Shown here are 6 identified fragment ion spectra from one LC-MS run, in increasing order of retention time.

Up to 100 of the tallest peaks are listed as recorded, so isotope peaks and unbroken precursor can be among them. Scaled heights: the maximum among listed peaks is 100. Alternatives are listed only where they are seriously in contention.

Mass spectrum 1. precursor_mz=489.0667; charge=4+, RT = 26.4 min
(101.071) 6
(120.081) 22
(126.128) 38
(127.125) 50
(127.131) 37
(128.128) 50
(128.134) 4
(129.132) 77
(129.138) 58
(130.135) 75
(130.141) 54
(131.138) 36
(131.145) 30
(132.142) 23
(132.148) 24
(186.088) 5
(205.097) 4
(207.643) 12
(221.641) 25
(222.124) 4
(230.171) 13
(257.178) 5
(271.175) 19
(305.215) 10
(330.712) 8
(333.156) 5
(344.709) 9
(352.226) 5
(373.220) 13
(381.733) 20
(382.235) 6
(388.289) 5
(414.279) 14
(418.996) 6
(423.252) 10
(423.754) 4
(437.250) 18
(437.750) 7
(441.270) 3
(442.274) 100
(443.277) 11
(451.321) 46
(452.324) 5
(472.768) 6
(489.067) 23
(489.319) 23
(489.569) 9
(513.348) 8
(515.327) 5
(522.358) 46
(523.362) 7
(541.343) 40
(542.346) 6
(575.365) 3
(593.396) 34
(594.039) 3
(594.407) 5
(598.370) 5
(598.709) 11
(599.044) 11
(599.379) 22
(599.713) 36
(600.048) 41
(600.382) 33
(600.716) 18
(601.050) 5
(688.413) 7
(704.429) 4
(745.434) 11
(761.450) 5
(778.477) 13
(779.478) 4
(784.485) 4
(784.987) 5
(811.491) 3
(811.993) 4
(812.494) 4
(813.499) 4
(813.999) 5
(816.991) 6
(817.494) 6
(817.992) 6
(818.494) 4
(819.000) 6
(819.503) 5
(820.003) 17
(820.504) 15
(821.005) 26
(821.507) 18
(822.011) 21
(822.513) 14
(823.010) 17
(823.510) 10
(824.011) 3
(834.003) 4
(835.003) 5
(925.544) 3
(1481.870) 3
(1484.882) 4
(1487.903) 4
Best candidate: [TMTpro]-ARPEVNVK[TMTpro]K[TMTpro], probable
Calculated mass: 1952.2353 Da
Intensity explained: 41%
Protein match: Laminin subunit alpha-2 (Lama2, Q60675)
Observed mass: 1952.238 Da
Ion assignments: 126.13 [reporter ion] | 127.13 [reporter ion] | 127.13 [reporter ion] | 128.13 [reporter ion] | 128.13 [reporter ion] | 129.13 [reporter ion] | 129.14 [reporter ion] | 130.14 [reporter ion] | 130.14 [reporter ion] | 131.14 [reporter ion] | 131.15 [reporter ion] | 132.14 [reporter ion] | 132.15 [reporter ion] | 305.22 [cleaved tag] | 451.32 [y1] | 452.32 [y1 M+1] | 489.07 [precursor(4+)] | 489.32 [precursor(4+) M+1] | 489.57 [precursor(4+) M+2] | 515.33 [b2-NH3]
Apparently also in the isolation window: [TMTpro]-HVFGQAAK[TMTpro], 3+, precursor 489.30. Ions: 522.36 [y2] | 541.34 [b2] | 593.40 [y3] | 688.41 [b3] | 745.43 [b4] | 778.48 [y5] | 925.54 [y6]

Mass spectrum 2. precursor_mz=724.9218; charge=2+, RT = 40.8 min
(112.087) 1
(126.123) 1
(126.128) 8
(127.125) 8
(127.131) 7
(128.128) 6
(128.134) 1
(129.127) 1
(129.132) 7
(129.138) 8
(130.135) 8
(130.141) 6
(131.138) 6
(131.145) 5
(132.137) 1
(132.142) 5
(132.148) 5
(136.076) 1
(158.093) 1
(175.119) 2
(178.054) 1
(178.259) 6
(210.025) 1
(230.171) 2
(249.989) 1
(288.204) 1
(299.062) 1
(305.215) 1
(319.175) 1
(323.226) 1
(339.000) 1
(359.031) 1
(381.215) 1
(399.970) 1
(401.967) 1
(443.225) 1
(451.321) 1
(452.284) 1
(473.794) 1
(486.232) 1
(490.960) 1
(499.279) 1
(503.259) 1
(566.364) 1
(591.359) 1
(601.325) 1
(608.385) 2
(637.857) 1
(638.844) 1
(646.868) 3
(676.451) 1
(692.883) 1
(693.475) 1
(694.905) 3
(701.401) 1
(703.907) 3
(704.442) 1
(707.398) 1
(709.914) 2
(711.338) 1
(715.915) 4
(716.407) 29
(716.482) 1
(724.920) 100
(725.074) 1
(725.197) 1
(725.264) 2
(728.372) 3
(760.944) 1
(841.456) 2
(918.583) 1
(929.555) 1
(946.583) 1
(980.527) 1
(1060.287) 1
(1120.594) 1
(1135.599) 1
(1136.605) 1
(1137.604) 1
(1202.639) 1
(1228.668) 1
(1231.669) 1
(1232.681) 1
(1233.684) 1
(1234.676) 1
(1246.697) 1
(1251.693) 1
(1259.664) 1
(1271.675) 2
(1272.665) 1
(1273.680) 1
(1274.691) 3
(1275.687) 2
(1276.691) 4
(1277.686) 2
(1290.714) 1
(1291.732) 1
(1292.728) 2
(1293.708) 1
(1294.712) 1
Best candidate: [TMTpro]-FRLPQPSSGR, secure
Calculated mass: 1447.8220 Da
Intensity explained: 77%
Protein match: NADH dehydrogenase [ubiquinone] flavoprotein 3, mitochondrial (Ndufv3, Q8BK30)
Observed mass: 1447.829 Da
Ion assignments: 112.09 [Imm-R-NH3] | 126.12 [reporter ion] | 126.13 [reporter ion] | 127.13 [reporter ion] | 127.13 [reporter ion] | 128.13 [reporter ion] | 128.13 [reporter ion] | 129.13 [reporter ion] | 129.13 [reporter ion] | 129.14 [reporter ion] | 130.14 [reporter ion] | 130.14 [reporter ion] | 131.14 [reporter ion] | 131.15 [reporter ion] | 132.14 [reporter ion] | 132.14 [reporter ion] | 132.15 [reporter ion] | 158.09 [y1-NH3] | 175.12 [y1] | 305.22 [cleaved tag] | 319.18 [y3] | 452.28 [b1] | 473.79 [b5(2+)] | 486.23 [y5-NH3] | 499.28 [y9(2+)] | 503.26 [y5] | 591.36 [b2-NH3] | 608.39 [b2] | 693.48 [a3] | 704.44 [b3-NH3] | 711.34 [y7-NH3] | 715.92 [precursor-H2O(2+)] | 716.41 [precursor-NH3(2+)] | 724.92 [precursor(2+)] | 728.37 [y7] | 841.46 [y8] | 918.58 [a5] | 929.56 [b5-NH3] | 946.58 [b5] | 980.53 [y9-NH3]

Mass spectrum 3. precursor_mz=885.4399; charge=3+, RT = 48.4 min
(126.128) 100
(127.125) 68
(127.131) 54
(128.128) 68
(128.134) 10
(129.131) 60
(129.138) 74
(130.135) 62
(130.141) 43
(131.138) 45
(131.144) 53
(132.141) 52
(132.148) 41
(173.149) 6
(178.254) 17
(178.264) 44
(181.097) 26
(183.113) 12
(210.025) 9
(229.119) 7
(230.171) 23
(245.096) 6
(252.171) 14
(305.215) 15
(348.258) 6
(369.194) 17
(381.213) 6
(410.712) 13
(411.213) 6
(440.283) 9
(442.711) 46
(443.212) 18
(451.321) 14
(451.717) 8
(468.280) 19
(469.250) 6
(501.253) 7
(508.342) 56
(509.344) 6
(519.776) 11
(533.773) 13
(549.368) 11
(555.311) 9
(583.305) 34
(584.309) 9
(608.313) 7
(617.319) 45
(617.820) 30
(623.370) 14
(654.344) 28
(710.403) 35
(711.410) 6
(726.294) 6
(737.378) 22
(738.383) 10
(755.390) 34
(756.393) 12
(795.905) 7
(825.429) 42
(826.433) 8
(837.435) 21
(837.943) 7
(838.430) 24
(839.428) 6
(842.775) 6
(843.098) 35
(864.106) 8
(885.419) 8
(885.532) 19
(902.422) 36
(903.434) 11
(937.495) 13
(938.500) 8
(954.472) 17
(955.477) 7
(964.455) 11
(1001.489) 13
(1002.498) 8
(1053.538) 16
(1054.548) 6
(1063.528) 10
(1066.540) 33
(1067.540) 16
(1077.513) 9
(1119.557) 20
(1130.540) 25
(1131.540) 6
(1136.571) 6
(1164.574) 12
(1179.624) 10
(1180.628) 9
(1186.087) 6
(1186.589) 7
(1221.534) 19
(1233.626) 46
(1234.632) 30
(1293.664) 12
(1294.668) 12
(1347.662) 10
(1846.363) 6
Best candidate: [TMTpro]-YDATM[Oxidation]VEINPM[Oxidation]VEDSDGK[TMTpro], probable
Calculated mass: 2653.2748 Da
Intensity explained: 70%
Protein match: Succinate--CoA ligase [ADP-forming] subunit beta, mitochondrial (Sucla2, Q9Z2I9)
Observed mass: 2653.298 Da
Ion assignments: 126.13 [reporter ion] | 127.13 [reporter ion] | 127.13 [reporter ion] | 128.13 [reporter ion] | 128.13 [reporter ion] | 129.13 [reporter ion] | 129.14 [reporter ion] | 130.14 [reporter ion] | 130.14 [reporter ion] | 131.14 [reporter ion] | 131.14 [reporter ion] | 132.14 [reporter ion] | 132.15 [reporter ion] | 305.22 [cleaved tag] | 440.28 [a1] | 451.32 [y1] | 468.28 [b1] | 508.34 [y2] | 509.34 [y2 M+1] | 555.31 [a2] | 583.31 [b2] | 584.31 [b2 M+1] | 623.37 [y3] | 654.34 [b3] | 710.40 [y4] | 711.41 [y4 M+1] | 737.38 [b4-H2O] | 738.38 [b4-H2O M+1] | 755.39 [b4] | 756.39 [b4 M+1] | 825.43 [y5] | 826.43 [y5 M+1] | 838.43 [b5-CH4SO] | 839.43 [b5-CH4SO M+1] | 864.11 [precursor-CH4SO(3+)] | 902.42 [b5] | 937.50 [b6-CH4SO] | 938.50 [b6-CH4SO M+1] | 954.47 [y6] | 955.48 [y6 M+1] | 1001.49 [b6] | 1002.50 [b6 M+1] | 1053.54 [y7] | 1054.55 [y7 M+1] | 1066.54 [b7-CH4SO] | 1067.54 [b7-CH4SO M+1] | 1130.54 [b7] | 1131.54 [b7 M+1] | 1136.57 [y8-CH4SO] | 1179.62 [b8-CH4SO] | 1180.63 [b8-CH4SO M+1] | 1233.63 [y9-CH4SO] | 1234.63 [y9-CH4SO M+1] | 1293.66 [b9-CH4SO] | 1294.67 [b9-CH4SO M+1]

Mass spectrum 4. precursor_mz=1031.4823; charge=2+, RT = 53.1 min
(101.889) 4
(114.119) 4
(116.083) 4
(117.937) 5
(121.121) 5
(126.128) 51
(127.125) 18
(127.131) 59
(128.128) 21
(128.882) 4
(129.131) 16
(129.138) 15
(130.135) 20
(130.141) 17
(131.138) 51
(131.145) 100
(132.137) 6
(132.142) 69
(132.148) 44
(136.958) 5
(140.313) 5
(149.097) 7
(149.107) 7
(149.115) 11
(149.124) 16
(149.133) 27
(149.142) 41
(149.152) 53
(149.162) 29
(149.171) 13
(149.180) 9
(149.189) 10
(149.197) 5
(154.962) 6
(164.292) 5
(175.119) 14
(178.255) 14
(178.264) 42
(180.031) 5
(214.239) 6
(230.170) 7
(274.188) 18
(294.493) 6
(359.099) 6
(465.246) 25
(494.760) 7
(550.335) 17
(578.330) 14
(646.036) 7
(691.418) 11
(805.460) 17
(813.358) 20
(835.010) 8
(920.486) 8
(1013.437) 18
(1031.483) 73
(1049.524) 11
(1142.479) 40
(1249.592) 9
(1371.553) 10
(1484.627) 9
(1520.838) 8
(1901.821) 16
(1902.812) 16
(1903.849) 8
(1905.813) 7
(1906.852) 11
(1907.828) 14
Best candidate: [TMTpro]-C[Carbamidomethyl]LLNDEAEYSC[Carbamidomethyl]EVR, secure
Calculated mass: 2060.9468 Da
Intensity explained: 63%
Protein match: Titin (Ttn, A2ASS6)
Observed mass: 2060.950 Da
Ion assignments: 126.13 [reporter ion] | 127.13 [reporter ion] | 127.13 [reporter ion] | 128.13 [reporter ion] | 129.13 [reporter ion] | 129.14 [reporter ion] | 130.14 [reporter ion] | 130.14 [reporter ion] | 131.14 [reporter ion] | 131.15 [reporter ion] | 132.14 [reporter ion] | 132.14 [reporter ion] | 132.15 [reporter ion] | 175.12 [y1] | 274.19 [y2] | 465.25 [b1] | 550.34 [a2] | 578.33 [b2] | 691.42 [b3] | 805.46 [b4] | 813.36 [y6] | 920.49 [b5] | 1013.44 [y8] | 1031.48 [precursor(2+)] | 1049.52 [b6] | 1142.48 [y9] | 1371.55 [y11] | 1484.63 [y12]

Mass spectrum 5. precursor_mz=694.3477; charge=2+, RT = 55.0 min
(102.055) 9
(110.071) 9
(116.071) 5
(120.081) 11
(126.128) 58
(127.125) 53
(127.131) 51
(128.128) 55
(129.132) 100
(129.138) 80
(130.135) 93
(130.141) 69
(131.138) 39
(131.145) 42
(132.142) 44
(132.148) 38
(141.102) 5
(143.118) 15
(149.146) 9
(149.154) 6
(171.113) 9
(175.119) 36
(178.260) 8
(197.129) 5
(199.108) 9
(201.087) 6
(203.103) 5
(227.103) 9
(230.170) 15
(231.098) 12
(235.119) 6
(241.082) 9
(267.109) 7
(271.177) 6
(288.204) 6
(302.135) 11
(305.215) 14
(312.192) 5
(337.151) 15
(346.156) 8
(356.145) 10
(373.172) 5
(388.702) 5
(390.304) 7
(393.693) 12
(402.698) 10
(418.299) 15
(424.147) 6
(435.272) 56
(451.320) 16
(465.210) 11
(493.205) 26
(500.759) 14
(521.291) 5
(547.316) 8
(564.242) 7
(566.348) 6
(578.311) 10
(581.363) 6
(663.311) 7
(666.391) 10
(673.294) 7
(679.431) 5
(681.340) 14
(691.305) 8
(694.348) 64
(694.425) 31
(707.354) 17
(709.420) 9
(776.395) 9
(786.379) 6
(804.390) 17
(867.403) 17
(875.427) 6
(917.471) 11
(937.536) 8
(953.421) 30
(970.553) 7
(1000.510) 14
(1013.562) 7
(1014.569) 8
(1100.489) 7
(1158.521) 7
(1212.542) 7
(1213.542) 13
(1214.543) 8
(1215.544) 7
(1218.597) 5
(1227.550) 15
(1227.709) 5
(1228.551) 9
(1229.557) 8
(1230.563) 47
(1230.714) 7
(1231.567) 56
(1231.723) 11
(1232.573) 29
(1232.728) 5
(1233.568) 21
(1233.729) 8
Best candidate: [TMTpro]-SEGEMDFLR, secure
Calculated mass: 1386.6774 Da
Intensity explained: 56%
Protein match: Eukaryotic translation initiation factor 3 subunit L (Eif3l, Q8QZY1)
Observed mass: 1386.681 Da
Ion assignments: 102.06 [Imm-E] | 120.08 [Imm-F] | 126.13 [reporter ion] | 127.13 [reporter ion] | 127.13 [reporter ion] | 128.13 [reporter ion] | 129.13 [reporter ion] | 129.14 [reporter ion] | 130.14 [reporter ion] | 130.14 [reporter ion] | 131.14 [reporter ion] | 131.15 [reporter ion] | 132.14 [reporter ion] | 132.15 [reporter ion] | 175.12 [y1] | 271.18 [y2-NH3] | 288.20 [y2] | 305.22 [cleaved tag] | 435.27 [y3] | 521.29 [b2] | 578.31 [b3] | 681.34 [y5] | 694.35 [precursor(2+)] | 707.35 [b4] | 867.40 [y7] | 953.42 [b6] | 1100.49 [b7]

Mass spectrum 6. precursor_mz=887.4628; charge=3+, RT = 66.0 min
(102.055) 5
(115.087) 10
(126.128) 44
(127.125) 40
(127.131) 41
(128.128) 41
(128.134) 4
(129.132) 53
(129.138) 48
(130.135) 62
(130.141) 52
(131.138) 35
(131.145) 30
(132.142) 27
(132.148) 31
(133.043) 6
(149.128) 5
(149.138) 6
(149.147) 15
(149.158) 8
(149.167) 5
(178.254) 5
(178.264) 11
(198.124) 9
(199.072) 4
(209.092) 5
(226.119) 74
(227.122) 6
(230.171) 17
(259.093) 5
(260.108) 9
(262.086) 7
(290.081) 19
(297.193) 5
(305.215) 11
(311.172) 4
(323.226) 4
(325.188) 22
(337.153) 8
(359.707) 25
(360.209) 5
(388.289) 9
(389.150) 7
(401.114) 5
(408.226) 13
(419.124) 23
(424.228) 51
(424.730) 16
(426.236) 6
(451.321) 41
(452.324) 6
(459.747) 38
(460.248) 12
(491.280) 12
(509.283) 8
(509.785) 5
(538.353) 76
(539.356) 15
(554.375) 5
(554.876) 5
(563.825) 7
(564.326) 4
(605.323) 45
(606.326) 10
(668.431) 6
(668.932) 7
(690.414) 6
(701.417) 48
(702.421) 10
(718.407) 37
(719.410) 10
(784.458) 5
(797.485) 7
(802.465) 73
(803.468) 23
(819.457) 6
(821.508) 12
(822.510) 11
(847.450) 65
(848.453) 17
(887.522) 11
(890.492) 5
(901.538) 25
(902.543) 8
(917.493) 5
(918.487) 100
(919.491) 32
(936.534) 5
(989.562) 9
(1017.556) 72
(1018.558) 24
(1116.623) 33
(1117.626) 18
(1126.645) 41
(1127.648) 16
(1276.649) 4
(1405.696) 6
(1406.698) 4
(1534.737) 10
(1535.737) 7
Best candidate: [TMTpro]-GENLEAVVC[Carbamidomethyl]EEPQVTYSK[TMTpro], secure
Calculated mass: 2659.3660 Da
Intensity explained: 82%
Protein match: CD99 antigen-like protein 2 (Cd99l2, Q8BIF0)
Observed mass: 2659.367 Da
Ion assignments: 102.06 [Imm-E] | 126.13 [reporter ion] | 127.13 [reporter ion] | 127.13 [reporter ion] | 128.13 [reporter ion] | 128.13 [reporter ion] | 129.13 [reporter ion] | 129.14 [reporter ion] | 130.14 [reporter ion] | 130.14 [reporter ion] | 131.14 [reporter ion] | 131.15 [reporter ion] | 132.14 [reporter ion] | 132.15 [reporter ion] | 133.04 [Imm-C(cam)] | 198.12 [internal-PQ-CO] | 226.12 [internal-PQ] | 227.12 [internal-PQ M+1] | 259.09 [internal-EE] | 260.11 [internal-VC[Carbamidomethyl]] | 262.09 [internal-C[Carbamidomethyl]E-CO] | 290.08 [internal-C[Carbamidomethyl]E] | 305.22 [cleaved tag] | 325.19 [internal-PQV] | 389.15 [internal-VC[Carbamidomethyl]E] | 401.11 [internal-C[Carbamidomethyl]EE-H2O] | 419.12 [internal-C[Carbamidomethyl]EE] | 426.24 [internal-PQVT] | 451.32 [y1] | 452.32 [y1 M+1] | 491.28 [b2] | 538.35 [y2] | 539.36 [y2 M+1] | 563.83 [y7(2+)] | 564.33 [y7(2+) M+1] | 605.32 [b3] | 606.33 [b3 M+1] | 690.41 [a4] | 701.42 [y3] | 702.42 [y3 M+1] | 718.41 [b4] | 719.41 [b4 M+1] | 784.46 [y4-H2O] | 802.47 [y4] | 803.47 [y4 M+1] | 819.46 [a5] | 847.45 [b5] | 848.45 [b5 M+1] | 890.49 [a6] | 901.54 [y5] | 902.54 [y5 M+1] | 918.49 [b6] | 919.49 [b6 M+1] | 989.56 [a7] | 1017.56 [b7] | 1018.56 [b7 M+1] | 1116.62 [b8] | 1117.63 [b8 M+1] | 1126.65 [y7] | 1127.65 [y7 M+1] | 1276.65 [b9] | 1405.70 [b10] | 1406.70 [b10 M+1] | 1534.74 [b11] | 1535.74 [b11 M+1]

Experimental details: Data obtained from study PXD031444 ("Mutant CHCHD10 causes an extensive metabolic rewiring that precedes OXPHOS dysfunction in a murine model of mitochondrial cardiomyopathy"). The sample comes from Mus musculus. Conditions of this sample: material: heart. The digestion used trypsin. Setup: Orbitrap Fusion Lumos, HCD.